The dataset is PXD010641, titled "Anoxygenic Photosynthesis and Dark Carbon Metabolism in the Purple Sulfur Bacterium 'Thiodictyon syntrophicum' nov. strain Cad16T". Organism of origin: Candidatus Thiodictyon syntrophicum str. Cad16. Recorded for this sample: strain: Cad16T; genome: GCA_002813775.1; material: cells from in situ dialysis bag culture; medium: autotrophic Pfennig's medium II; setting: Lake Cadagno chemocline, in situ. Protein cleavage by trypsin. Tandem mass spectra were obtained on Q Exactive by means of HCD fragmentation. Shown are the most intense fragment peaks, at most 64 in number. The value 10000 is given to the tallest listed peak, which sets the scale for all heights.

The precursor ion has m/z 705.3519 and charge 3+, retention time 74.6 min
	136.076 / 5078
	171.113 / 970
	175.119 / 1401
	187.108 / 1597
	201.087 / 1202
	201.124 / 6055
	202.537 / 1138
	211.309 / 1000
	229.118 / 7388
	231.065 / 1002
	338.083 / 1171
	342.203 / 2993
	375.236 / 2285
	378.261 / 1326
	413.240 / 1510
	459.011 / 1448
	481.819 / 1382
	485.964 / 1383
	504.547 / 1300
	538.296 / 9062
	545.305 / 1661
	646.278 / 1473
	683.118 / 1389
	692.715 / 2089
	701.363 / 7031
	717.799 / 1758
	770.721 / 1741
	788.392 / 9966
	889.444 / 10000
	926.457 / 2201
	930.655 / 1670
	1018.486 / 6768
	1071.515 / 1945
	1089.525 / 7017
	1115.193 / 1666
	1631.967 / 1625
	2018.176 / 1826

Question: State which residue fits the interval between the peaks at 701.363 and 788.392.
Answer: The gap amounts to 87.029; the matching residue is serine (S) at residue mass 87.032.

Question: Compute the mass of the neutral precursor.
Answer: A neutral mass of 2113.034 Da follows from (m/z − 1.00728) × 3.

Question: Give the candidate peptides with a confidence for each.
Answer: VELAGNGLGDVAETSYYTVR
Match confidence: confident, 99%

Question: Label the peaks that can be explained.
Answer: y1 +R 175.12, y3 +TV 375.24, y4 +Y 538.30, y5 +Y 701.36, y6 +S 788.39, y7 +T 889.44, y8 +E 1018.49, y9 +A 1089.53, b2 +VE 229.12, b3 +L 342.20, b4 +A 413.24, b10 926.46, y9-H2O 1071.52, a2 201.12, int(GL) 171.11, int(AE) 201.09, imm. Y 136.08

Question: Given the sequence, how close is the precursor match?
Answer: Theoretical m/z 705.3515; mass error +0.5 ppm.

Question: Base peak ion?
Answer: The peak at m/z 889.444 is the ion y7, which here means the last 7 residues (TSYYTVR), charge 1+.

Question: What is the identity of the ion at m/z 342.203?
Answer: m/z: 342.203 | Ion: b3 | Description: the first 3 residues (VEL), charge 1+